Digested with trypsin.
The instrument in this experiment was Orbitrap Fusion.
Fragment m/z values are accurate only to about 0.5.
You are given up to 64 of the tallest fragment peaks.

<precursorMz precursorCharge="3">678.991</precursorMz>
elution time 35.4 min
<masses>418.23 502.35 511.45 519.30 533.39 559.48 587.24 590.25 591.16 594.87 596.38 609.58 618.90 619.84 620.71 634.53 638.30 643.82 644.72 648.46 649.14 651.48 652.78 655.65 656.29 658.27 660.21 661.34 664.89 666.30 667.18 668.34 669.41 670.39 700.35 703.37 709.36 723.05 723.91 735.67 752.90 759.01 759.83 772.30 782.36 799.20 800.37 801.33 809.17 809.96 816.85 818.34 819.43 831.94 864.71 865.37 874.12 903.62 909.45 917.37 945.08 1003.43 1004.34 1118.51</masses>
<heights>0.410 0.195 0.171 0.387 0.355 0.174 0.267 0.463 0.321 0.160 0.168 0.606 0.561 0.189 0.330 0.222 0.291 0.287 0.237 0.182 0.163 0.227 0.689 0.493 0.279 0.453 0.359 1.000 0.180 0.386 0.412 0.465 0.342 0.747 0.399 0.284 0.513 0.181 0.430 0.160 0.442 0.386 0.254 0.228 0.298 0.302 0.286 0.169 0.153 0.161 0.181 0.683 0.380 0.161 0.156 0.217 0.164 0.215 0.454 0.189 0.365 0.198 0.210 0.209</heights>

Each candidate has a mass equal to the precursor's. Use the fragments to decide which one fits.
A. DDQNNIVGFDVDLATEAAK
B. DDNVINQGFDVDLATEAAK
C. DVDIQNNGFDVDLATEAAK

Answer: A
Matched fragment ions of the b and y series: 14 for A, 10 for B and 10 for C.

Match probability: 0.99
Fragment annotation: 418.23 is y_4 | 519.30 is y_5 | 703.37 is y_7 | 818.34 is y_8 | 917.37 is y_9 | 618.90 is y_12++ | 668.34 is y_13++ | 587.24 is b_5 | 700.35 is b_6 | 799.20 is b_7 | 1003.43 is b_9 | 1118.51 is b_10 | 609.58 is b_11++ | 667.18 is b_12++ | 759.01 is b_14++ | 874.12 is b_16++ | 909.45 is b_17++ | 945.08 is b_18++ | 590.25 is y_6 or y_11++ | 782.36 is b_7-NH3 or y_15++ | 819.43 is y_8 isotope